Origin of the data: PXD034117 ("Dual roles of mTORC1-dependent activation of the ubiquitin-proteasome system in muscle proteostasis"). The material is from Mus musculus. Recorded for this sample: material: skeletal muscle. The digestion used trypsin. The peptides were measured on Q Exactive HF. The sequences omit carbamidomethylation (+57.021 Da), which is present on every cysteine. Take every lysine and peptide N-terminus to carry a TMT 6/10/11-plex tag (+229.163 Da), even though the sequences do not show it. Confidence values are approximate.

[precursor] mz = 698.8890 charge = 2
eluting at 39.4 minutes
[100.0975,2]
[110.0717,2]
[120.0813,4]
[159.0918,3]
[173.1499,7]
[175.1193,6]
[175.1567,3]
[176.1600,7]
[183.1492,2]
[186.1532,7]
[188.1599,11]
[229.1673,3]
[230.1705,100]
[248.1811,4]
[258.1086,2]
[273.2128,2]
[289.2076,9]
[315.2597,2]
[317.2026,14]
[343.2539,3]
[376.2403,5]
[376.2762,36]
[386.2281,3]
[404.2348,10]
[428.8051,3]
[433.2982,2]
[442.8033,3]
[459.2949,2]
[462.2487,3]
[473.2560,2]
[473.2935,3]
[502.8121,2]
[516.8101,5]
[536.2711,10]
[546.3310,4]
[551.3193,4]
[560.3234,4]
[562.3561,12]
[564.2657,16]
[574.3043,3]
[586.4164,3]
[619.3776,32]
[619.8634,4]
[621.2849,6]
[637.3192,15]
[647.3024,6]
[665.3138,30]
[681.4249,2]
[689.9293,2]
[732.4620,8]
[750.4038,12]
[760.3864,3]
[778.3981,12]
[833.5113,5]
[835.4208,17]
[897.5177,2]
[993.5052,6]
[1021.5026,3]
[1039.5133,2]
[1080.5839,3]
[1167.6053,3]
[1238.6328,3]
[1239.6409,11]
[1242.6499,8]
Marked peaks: imm W (159.09) | tag ion (230.17) | a1 (289.21) | b1 (317.20) | a2 (376.24) | y1 (376.28) | b2-H2O (386.23) | b2 (404.23) | a3 (536.27) | y2 (562.36) | b3 (564.27) | y3 (619.38) | a4 (637.32) | b4-H2O (647.30) | b4 (665.31) | y4 (732.46) | a5 (750.40) | b5-H2O (760.39) | b5 (778.40) | y5 (833.51) | b6 (835.42) | a7 (993.51) | b7 (1021.50)
Peptide call: SSCTIGWK
Confidence in the match: 0.99
Chemical formula: C56[13C]8H103N13[15N]2O17S | Theoretical neutral mass: 1395.7586 Da | Error: +3.5 ppm | Share of listed intensity explained: 70% | Backbone bonds with an ion: 7 of 7 | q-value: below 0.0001 | Protein: Titin (Ttn, A2ASS6) | Position in protein: 21687-21694 | Observed mass: 1395.763 Da | Order not fixed by the main ion series: none